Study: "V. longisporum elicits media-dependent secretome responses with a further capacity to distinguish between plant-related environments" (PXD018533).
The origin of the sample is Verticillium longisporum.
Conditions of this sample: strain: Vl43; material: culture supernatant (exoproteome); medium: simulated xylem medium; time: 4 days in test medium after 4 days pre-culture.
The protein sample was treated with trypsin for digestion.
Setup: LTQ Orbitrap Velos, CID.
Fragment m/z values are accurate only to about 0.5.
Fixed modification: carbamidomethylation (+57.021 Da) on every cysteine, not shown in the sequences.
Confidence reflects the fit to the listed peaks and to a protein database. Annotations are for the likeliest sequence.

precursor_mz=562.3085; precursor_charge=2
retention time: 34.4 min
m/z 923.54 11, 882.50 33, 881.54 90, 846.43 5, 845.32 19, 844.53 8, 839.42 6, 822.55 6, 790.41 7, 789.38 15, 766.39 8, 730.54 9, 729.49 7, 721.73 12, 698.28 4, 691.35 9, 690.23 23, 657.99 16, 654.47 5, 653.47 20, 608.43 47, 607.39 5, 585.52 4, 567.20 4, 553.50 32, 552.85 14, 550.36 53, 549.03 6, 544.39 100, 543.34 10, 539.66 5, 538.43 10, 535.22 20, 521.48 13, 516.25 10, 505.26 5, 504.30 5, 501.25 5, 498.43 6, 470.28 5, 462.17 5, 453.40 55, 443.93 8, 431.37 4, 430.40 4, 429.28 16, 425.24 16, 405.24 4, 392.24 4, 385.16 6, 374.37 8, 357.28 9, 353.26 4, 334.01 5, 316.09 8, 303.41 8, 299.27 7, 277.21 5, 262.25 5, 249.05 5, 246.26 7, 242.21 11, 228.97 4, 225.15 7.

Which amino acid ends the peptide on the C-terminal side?
Arginine, symbol R.

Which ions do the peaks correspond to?
246.26 y2 | 303.41 y3 | 357.28 y4-NH3 | 374.37 y4 | 385.16 b4-H2O | 498.43 b5-H2O | 504.30 y5-NH3 | 516.25 b5 | 521.48 y5 | 553.50 precursor-H2O++ | 585.52 b6-H2O | 608.43 y6 | 721.73 y7 | 822.55 y8 | 923.54 y9

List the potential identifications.
ISTTLSFAGAR, probability 0.99

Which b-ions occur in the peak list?
b5.

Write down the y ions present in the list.
y2, y3, y4, y5, y6, y7, y8 and y9.

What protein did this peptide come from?
rhamnogalacturonan endolyase (BN1708_000852, A0A0G4M7R6), residues 1100 to 1110 (not unique: other genes encoding it, 3).